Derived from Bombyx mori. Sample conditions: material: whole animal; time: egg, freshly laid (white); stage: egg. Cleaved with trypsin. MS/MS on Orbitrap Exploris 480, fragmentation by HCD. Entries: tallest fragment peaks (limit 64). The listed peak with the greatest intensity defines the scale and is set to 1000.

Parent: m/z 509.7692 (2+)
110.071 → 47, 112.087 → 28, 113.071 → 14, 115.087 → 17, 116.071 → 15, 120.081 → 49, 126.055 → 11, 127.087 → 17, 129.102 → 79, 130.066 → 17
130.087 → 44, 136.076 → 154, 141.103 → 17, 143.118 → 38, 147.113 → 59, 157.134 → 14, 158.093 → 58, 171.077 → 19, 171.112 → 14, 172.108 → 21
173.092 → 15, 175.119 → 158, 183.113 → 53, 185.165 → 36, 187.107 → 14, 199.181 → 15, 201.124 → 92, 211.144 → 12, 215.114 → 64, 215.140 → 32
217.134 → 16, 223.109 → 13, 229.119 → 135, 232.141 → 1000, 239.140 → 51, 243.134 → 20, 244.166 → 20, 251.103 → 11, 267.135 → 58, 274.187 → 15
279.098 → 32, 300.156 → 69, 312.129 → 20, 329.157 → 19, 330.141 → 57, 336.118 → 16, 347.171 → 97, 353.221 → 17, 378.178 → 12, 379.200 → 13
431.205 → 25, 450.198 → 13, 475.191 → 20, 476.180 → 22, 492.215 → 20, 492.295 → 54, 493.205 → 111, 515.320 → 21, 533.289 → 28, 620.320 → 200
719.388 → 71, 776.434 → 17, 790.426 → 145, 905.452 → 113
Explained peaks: 175.119: y1+ +R; 274.187: y2+ +V; 533.289: y4+ +C(cam)V; 620.320: y5+ +S; 719.388: y6+ +V; 790.426: y7+ +A; 905.452: y8+ +D; 229.119: b2+ +LD; 300.156: b3+ +A; 158.093: y1-NH3+; 201.124: a2+; 112.087: R-NH3 immonium
Ranked matches:
1) LDAVSC(cam)VVR | firm
Modifications: carbamidomethylation on C6; Elemental formula: C42H75N13O14S; Calculated monoisotopic mass: 1017.5277 Da; Share of listed intensity explained: 29%; Bond coverage: 7 of 8; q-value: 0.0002; Precursor neutral mass: 1017.524 Da; Order not fixed by the main ion series: C6-V7